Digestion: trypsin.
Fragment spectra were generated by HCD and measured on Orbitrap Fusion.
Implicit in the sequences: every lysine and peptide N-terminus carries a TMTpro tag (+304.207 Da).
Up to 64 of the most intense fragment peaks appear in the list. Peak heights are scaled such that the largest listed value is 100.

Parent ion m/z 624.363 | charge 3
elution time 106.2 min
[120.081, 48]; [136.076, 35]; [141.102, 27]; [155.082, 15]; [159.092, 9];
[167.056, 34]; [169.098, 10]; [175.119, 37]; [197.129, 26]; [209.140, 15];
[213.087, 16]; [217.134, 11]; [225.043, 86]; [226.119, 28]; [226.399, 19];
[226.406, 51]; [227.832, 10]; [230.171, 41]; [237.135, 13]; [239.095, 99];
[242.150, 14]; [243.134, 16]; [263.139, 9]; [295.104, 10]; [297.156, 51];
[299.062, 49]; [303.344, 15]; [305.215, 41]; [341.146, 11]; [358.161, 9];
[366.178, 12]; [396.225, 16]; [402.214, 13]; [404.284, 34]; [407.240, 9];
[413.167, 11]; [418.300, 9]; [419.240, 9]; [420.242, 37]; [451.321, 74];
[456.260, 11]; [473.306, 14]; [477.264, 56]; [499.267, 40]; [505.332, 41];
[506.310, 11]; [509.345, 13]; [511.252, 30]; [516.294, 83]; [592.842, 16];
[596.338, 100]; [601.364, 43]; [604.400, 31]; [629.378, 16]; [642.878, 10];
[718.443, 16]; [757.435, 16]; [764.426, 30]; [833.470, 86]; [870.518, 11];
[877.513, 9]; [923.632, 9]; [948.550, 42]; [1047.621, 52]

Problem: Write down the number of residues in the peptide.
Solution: Residue count: 14.

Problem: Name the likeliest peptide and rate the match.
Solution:
1. VTVNDPALQIPPFR, very high, 99%

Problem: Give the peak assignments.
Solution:
m/z 120.081: immonium F
m/z 175.119: y1
m/z 305.215: tag ion
m/z 402.214: y3-NH3
m/z 404.284: b1
m/z 419.240: y3
m/z 499.267: y4-NH3
m/z 505.332: b2
m/z 516.294: y4
m/z 604.400: b3
m/z 629.378: y5
m/z 718.443: b4
m/z 757.435: y6
m/z 833.470: b5
m/z 870.518: y7